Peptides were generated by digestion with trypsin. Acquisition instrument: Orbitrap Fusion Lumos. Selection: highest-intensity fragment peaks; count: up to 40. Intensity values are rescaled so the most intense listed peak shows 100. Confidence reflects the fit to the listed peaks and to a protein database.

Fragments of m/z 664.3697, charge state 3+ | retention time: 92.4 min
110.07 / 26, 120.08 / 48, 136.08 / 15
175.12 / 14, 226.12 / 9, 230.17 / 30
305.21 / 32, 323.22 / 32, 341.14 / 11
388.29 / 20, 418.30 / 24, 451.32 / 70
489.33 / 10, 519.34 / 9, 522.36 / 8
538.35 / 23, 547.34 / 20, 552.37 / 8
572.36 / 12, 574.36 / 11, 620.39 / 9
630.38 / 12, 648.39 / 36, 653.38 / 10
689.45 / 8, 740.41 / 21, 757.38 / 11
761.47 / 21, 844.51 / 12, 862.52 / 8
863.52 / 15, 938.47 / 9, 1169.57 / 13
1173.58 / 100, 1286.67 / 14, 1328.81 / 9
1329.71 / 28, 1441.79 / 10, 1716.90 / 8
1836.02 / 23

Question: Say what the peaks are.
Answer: {"451.32": "y1", "538.35": "y2", "653.38": "y3", "740.41": "y4", "418.30": "b1", "547.34": "b2", "648.39": "b3", "761.47": "b4", "862.52": "b5", "630.38": "b3-H2O", "844.51": "b5-H2O", "519.34": "a2", "620.39": "a3", "120.08": "immonium F", "305.21": "tag ion"}

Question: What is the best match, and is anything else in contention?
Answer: [+304.2071]-LETLTNQFSDSK[+304.2071] (very high)

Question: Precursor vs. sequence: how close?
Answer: Computed m/z 664.3695, giving +0.2 ppm error.

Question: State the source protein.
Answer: ELKS/Rab6-interacting/CAST family member 1 (Erc1, Q99MI1), residues 489 to 500.